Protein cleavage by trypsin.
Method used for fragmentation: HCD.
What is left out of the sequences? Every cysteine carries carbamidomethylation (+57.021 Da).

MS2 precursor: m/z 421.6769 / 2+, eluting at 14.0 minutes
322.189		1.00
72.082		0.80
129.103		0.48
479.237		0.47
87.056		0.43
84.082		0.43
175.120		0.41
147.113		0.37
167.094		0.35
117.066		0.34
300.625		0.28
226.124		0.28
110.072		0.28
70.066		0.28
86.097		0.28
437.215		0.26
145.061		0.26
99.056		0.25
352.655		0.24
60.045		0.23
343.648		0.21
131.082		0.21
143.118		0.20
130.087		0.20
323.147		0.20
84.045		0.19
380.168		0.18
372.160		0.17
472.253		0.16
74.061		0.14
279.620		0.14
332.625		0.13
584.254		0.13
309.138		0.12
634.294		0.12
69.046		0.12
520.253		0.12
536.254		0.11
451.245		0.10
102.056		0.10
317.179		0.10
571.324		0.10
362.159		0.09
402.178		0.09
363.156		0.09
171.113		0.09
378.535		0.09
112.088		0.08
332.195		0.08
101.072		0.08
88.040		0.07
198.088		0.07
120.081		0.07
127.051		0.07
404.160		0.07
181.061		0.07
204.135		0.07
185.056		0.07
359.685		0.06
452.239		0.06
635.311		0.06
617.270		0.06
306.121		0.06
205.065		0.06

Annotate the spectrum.
175.120 is y1, 322.189 is y2, 437.215 is y3, 584.254 is y4, 145.061 is b2, 520.253 is y4-CH4SO, 634.294 is y5-CH4SO, 127.051 is b2-H2O, 117.066 is a2, 60.045 is imm. S, 87.056 is imm. N, 88.040 is imm. D, 112.088 is imm. R-NH3, 120.081 is imm. F

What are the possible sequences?
GSNM[Oxidation]DFR 0.99

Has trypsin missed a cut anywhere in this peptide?
Count: 0.

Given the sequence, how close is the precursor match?
Calculated m/z 421.6767 implies an error of +0.5 ppm.

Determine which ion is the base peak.
The signal at m/z 322.189 is annotated y2: the last 2 residues (FR), charge 1+.